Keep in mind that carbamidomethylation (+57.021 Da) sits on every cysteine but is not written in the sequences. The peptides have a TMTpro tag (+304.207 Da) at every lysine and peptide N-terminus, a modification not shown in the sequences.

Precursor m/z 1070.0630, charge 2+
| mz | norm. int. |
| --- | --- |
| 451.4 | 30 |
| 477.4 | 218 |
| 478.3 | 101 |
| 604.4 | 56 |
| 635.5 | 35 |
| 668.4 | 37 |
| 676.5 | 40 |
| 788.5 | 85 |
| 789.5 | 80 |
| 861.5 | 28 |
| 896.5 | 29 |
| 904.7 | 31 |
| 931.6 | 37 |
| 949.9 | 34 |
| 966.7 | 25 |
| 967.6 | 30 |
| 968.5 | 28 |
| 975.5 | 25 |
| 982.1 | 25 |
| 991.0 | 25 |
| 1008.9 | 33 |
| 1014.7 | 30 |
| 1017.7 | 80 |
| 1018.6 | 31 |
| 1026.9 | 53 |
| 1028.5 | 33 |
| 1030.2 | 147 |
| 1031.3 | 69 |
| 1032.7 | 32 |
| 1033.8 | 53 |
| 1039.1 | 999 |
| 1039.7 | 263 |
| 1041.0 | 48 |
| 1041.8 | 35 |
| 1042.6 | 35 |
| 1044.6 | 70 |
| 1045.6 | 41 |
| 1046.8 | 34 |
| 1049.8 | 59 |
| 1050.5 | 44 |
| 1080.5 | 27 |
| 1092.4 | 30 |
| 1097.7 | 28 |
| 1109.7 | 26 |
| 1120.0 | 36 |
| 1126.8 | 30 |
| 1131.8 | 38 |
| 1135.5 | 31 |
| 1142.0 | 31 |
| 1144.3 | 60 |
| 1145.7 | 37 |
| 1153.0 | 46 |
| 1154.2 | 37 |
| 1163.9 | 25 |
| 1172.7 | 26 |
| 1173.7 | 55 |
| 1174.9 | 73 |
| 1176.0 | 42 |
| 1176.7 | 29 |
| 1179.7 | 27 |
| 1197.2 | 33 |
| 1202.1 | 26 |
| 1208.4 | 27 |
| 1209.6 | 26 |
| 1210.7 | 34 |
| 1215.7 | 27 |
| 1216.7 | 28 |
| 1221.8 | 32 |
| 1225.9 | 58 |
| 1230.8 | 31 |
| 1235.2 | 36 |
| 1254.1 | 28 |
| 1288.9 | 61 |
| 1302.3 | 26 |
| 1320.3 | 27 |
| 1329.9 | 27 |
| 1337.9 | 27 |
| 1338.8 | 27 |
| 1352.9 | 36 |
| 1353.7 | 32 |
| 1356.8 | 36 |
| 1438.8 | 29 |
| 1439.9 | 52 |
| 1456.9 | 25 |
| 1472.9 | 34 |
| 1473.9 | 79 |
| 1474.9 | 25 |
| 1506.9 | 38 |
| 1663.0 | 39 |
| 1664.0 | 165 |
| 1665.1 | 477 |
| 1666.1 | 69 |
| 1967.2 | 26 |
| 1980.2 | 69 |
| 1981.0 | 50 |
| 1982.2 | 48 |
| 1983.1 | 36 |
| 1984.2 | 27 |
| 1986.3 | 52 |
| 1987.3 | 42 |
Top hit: GDPQTQLEAMELYLAR
ID confidence: 90%
Chemical formula: C87[13C]7H152N22[15N]2O30S
Share of listed intensity explained: 8%
Protein match: Folylpolyglutamate synthase, mitochondrial (FPGS, Q05932)
Position in protein: 70-85
Peaks accounted for: 635.5 -> y5 | 1663.0 -> y14 | 477.4 -> b2 | 931.6 -> b6 | 1044.6 -> b7 | 1173.7 -> b8 | 1045.6 -> b7 M+1

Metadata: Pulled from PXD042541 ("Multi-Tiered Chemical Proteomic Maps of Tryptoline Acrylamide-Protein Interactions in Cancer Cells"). This sample is of Homo sapiens origin. Human cancer cells treated with alkynylated stereoprobes; labelled proteins enriched and analysed by multiplexed chemoproteomic LC-MS/MS on Orbitrap Fusion/Eclipse. Conditions of this sample: strain: Ramos; material: cells. Digested with trypsin. Spectra were acquired by CID fragmentation. Fragment masses are of low resolution, good to about 0.5 m/z.